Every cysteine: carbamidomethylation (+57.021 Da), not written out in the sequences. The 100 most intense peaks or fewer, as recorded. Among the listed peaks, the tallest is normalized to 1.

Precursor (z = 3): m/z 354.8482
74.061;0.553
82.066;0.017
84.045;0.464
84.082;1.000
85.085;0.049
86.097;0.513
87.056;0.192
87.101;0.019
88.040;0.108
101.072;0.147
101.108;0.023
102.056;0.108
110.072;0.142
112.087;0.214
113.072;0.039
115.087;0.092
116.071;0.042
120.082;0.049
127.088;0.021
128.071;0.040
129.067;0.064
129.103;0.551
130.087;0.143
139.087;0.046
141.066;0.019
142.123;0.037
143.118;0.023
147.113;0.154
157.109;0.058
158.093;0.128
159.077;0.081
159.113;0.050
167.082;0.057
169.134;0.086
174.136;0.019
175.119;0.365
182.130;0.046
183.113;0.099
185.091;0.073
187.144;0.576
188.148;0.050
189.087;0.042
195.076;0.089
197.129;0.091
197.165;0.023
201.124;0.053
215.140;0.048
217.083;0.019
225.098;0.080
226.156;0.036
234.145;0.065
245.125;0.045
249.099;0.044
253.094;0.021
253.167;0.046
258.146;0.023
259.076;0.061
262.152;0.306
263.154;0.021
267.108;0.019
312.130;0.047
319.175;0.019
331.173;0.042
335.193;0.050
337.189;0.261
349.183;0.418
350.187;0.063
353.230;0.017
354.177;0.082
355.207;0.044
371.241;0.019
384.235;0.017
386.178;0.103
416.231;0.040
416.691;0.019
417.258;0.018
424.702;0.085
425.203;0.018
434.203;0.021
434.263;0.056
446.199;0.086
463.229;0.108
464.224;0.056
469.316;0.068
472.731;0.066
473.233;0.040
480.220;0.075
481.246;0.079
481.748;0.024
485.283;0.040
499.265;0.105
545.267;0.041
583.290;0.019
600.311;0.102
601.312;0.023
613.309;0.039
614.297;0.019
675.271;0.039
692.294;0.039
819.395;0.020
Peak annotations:
a2: 187.144
a1: 74.061
imm L/I: 86.097
y3: 349.183
y1: 175.119
y2: 262.152
imm R-NH3: 112.087
imm N: 87.056
y1-NH3: 158.093
imm D: 88.040
y4: 463.229
LRND internal: 499.265
RND internal: 386.178
b5: 600.311
b2-H2O: 197.129
y4-NH3: 446.199
y7++: 424.702
y8++: 481.246
y8-NH3++: 472.731
y3 iso1: 350.187
y1-H2O: 157.109
a2 iso1: 188.148
b2: 215.140
y2-NH3: 245.125
y3-H2O: 331.173
b4: 485.283
y8-NH3++ iso1: 473.233
y6: 692.294
y6-NH3: 675.271
y8++ iso1: 481.748
b5 iso1: 601.312
y2 iso1: 263.154
b3: 371.241
b5-NH3: 583.290
imm L/I iso1: 87.101
y7++ iso1: 425.203
LRN internal: 384.235
b3-H2O: 353.230
Proposed sequence: TLRNDNSSR (likely) / TIRNN[Deamidated]NSSR (unlikely) / TLRNN[Deamidated]NSSR (unlikely)

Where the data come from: The analysed material came from Homo sapiens. The sample: material: cell line; strain: CAOV3. Enzyme used for proteolysis: trypsin. The experiment used HCD for fragmentation.